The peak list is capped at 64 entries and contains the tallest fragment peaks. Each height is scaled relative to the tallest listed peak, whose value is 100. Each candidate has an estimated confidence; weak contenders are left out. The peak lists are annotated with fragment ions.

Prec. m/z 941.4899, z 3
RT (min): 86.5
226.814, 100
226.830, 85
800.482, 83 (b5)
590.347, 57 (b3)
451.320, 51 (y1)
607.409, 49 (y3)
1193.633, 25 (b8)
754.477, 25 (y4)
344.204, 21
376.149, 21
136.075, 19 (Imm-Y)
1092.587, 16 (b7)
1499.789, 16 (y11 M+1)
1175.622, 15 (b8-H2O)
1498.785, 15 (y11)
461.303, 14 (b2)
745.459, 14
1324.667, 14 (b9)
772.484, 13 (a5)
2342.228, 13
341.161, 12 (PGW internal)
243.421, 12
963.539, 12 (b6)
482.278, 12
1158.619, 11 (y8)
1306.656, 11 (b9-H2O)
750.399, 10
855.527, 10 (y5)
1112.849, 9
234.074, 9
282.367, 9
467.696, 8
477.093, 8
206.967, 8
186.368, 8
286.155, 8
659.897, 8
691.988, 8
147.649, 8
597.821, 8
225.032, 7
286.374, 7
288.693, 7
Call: [+304.2071]-GVEPIYETMPGWSESTFGVK[+304.2071]
Certainty: near certain, 99%
Modifications: a TMTpro tag on the N-terminus and a TMTpro tag on K20
Calculated monoisotopic mass: 2821.4494 Da
Error: -0.5 ppm
Matched intensity: 53%
Bonds covered: 12 of 19
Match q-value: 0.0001
Observed mass: 2821.448 Da

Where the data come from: Proteins were proteolysed with trypsin. Acquired on Orbitrap Fusion Lumos.